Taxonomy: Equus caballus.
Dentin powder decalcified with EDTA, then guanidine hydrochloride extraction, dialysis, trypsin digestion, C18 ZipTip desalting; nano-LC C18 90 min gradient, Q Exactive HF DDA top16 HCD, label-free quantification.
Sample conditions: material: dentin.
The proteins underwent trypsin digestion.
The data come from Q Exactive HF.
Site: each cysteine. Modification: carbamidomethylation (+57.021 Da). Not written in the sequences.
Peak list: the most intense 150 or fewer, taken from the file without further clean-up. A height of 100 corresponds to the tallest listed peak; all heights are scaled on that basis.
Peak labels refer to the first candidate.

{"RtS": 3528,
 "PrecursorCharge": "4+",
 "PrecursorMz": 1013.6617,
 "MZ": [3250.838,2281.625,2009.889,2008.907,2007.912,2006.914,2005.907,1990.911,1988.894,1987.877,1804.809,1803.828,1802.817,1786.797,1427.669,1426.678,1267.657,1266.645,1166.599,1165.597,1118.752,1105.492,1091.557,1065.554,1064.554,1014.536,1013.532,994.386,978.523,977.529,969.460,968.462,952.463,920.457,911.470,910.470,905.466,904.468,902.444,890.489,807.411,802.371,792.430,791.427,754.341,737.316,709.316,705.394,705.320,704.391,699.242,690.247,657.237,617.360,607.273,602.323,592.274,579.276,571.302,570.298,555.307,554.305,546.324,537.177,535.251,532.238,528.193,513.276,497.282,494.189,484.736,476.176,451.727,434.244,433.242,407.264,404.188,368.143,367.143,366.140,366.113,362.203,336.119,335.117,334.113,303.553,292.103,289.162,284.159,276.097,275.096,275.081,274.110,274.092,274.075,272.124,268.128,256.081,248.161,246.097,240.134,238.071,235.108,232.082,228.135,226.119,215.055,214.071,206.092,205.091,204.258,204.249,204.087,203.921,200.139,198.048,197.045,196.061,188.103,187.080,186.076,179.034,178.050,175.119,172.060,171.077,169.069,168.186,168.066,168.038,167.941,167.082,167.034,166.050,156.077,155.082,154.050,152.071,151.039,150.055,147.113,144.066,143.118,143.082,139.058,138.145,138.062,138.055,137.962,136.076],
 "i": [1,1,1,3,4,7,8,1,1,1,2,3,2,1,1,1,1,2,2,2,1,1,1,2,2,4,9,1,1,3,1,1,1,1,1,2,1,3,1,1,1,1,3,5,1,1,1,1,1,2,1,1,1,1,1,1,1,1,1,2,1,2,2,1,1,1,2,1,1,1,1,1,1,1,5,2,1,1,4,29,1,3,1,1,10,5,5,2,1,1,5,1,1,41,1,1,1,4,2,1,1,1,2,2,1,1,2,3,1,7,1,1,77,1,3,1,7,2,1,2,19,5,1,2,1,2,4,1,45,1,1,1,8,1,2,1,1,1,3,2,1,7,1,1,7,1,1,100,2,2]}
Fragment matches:
* 138.055 = oxonium HexNAc fragment
* 139.058 = oxonium HexNAc fragment isotope
* 144.066 = oxonium HexNAc fragment
* 168.066 = oxonium HexNAc-2H2O
* 169.069 = oxonium HexNAc-2H2O isotope
* 186.076 = oxonium HexNAc-H2O
* 187.080 = oxonium HexNAc-H2O isotope
* 204.087 = oxonium HexNAc
* 205.091 = oxonium HexNAc isotope
* 206.092 = oxonium HexNAc 2nd isotope
* 235.108 = a2+
* 248.161 = y2+
* 274.092 = oxonium NeuAc-H2O
* 275.081 = internal NC
* 275.096 = oxonium NeuAc-H2O isotope
* 276.097 = oxonium NeuAc-H2O 2nd isotope
* 292.103 = oxonium NeuAc
* 362.203 = y3+
* 366.140 = oxonium HexHexNAc
* 367.143 = oxonium HexHexNAc isotope
* 368.143 = oxonium HexHexNAc 2nd isotope
* 433.242 = y4+
* 434.244 = y4+ isotope
* 528.193 = oxonium Hex2HexNAc
* 546.324 = y5+
* 704.391 = y7+
* 705.394 = y7+ isotope
* 791.427 = y8+
* 792.430 = y8+ isotope
* 890.489 = y9+
* 977.529 = y10+
* 1064.554 = y11+
* 1065.554 = y11+ isotope
* 1165.597 = y12+
* 1166.599 = y12+ isotope
* 1266.645 = y13+
* 1267.657 = y13+ isotope
* 1802.817 = Y0+
* 1803.828 = Y0+ isotope
* 2005.907 = Y1+
* 2006.914 = Y1+ isotope
* 2007.912 = Y1+ 2nd isotope
* 2008.907 = Y1+ 3rd isotope
Proposed peptide: DFNCTTSSVSSALANTK with an N-glycan of about 2247 Da, composition not settled, taking the precursor as the M+2 isotope peak (good)
Neutral mass: 4050.618 Da